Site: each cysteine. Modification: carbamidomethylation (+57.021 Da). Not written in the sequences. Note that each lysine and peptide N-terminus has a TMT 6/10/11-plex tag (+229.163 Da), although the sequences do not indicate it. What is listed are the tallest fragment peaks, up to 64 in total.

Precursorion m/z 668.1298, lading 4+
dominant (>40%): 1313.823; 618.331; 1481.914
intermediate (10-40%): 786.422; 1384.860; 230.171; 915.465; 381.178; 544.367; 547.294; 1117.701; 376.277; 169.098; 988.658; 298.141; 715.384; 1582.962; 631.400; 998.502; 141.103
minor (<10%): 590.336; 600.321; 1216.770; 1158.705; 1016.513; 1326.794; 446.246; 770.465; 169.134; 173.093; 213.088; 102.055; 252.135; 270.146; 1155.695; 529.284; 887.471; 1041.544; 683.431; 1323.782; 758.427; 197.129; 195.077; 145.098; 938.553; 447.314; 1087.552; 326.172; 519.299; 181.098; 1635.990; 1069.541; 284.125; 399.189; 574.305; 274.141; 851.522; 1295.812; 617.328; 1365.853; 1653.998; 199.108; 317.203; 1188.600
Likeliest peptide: SETAPAETATPAPVEKSPAK (confident)
Elemental formula: C109[13C]12H200N25[15N]3O38; Mass error: +0.3 ppm; Matched intensity: 91%; Bond coverage: 19 of 19; Protein: Histone H1.5 (H1-5, P16401); Protein's organism: Homo sapiens; Order not fixed by the main ion series: none
Assignments: 102.055 imm. E; 141.103 int. AP-CO; 145.098 int. TA-CO; 169.098 int. AP; 169.134 int. PV-CO; 173.093 int. TA; 181.098 int. TP-H2O; 197.129 int. PV; 199.108 int. TP; 230.171 whole tag; 252.135 int. TAP-H2O; 270.146 int. TAP; 274.141 int. TAT; 298.141 int. PAE; 317.203 b1; 326.172 int. PVE; 376.277 y1; 399.189 int. ETAP; 446.246 b2; 447.314 y2; 519.299 a3; 529.284 b3-H2O; 544.367 y3; 547.294 b3; 590.336 a4; 600.321 b4-H2O; 618.331 b4; 631.400 y4; 683.431 int. PVEK; 715.384 b5; 758.427 a6; 770.465 int. PVEKS; 786.422 b6; 851.522 int. PAPVEK; 887.471 a7; 915.465 b7; 988.658 y5; 998.502 b8-H2O; 1016.513 b8; 1069.541 b9-H2O; 1087.552 b9; 1117.701 y6; 1188.600 b10; 1216.770 y7; 1295.812 y8-H2O; 1313.823 y8; 1384.860 y9; 1481.914 y10; 1582.962 y11; 1635.990 y12-H2O; 1653.998 y12

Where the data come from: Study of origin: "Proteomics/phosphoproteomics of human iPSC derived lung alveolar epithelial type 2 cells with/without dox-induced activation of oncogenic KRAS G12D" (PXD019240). Source organism: Homo sapiens. Sample details: strain: iPSC line with NKX2-1 GFP and SFTPC tdTomato reporters; material: iPSC-derived alveolar epithelial type 2 cells; genotype: doxycycline-inducible KRAS G12D in AAVS1; extract: whole proteome; tmt mix: doxycycline vs vehicle. Proteins were proteolysed with trypsin. Spectra were acquired on Q Exactive HF-X. Charge deconvolution was applied to those fragments whose charge was readable.